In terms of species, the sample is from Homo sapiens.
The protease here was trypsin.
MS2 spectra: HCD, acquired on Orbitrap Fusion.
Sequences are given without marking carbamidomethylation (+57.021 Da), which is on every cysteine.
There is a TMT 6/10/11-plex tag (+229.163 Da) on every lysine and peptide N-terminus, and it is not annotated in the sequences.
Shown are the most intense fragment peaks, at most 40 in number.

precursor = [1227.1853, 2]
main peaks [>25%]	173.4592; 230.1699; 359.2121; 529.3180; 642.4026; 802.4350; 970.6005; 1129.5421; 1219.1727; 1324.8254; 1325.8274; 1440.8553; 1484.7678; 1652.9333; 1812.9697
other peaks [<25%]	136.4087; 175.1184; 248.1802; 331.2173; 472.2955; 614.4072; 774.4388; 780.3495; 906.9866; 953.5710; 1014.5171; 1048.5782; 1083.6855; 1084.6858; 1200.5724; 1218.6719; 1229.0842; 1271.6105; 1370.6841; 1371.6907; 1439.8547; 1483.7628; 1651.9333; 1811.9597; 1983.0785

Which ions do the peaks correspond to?
175.12 -> y1, 970.60 -> y6, 1083.69 -> y7, 1324.83 -> y10, 1439.85 -> y11, 1651.93 -> y13, 1811.96 -> y14, 359.21 -> b1, 472.30 -> b2, 529.32 -> b3, 642.40 -> b4, 802.44 -> b5, 1014.52 -> b7, 1129.54 -> b8, 1200.57 -> b9, 1271.61 -> b10, 1370.68 -> b11, 1483.76 -> b12, 953.57 -> y6-NH3, 331.22 -> a1, 614.41 -> a4, 774.44 -> a5, 1218.67 -> p-NH3²⁺, 230.17 -> intact tag, 1084.69 -> y7 13C, 1219.17 -> p-NH3²⁺ 13C, 1325.83 -> y10 13C, 1371.69 -> b11 13C, 1440.86 -> y11 13C

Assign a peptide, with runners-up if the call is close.
1) ELGICPDDAAVIPIKNNR | 99%

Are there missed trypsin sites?
Total missed: 1 (after K15).

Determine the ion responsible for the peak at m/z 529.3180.
The identity of the m/z 529.3180 peak is b3: the first 3 residues (ELG), charge 1+.